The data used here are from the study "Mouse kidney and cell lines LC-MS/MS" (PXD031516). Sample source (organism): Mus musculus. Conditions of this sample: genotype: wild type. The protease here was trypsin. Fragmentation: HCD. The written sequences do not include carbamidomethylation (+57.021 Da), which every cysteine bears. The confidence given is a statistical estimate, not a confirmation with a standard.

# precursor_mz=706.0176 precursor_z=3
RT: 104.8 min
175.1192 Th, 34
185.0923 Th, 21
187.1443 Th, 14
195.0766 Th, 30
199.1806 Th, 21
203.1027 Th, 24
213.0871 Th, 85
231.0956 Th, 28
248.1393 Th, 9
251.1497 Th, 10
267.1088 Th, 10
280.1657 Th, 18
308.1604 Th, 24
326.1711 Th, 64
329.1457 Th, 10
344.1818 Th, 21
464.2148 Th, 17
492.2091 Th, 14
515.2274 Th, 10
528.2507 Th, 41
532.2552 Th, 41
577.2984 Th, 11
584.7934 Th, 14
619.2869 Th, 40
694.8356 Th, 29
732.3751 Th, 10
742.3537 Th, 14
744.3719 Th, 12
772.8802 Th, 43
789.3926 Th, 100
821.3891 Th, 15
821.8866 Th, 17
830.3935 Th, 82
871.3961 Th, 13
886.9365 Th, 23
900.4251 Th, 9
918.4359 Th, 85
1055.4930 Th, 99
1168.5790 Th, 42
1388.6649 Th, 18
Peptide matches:
#1 ETLLN[Deamidated]GVGYLHEGLSPMER: 0.99
Modifications: deamidation on N5 | Chemical formula: C92H146N24O31S | Theoretical neutral mass: 2115.0307 Da | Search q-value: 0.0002 | Taxon: Mus musculus
Fragment assignments: y1 (175.12) | internal SP (185.09) | a2 (203.10) | b2-18 (213.09) | b2 (231.10) | internal LH (251.15) | internal HE (267.11) | b3-18 (326.17) | internal N[Deamidated]GVG (329.15) | b3 (344.18) | y4-17 (515.23) | y9^2 (528.25) | y4 (532.26) | y10^2 (584.79) | y5 (619.29) | y12^2 (694.84) | y6 (732.38) | y13^2 (744.37) | y14^2 (772.88) | y7 (789.39) | y15-18^2 (821.39) | y15-17^2 (821.89) | y15^2 (830.39) | y16^2 (886.94) | y8-18 (900.43) | y8 (918.44) | y9 (1055.49) | y10 (1168.58) | y12 (1388.66)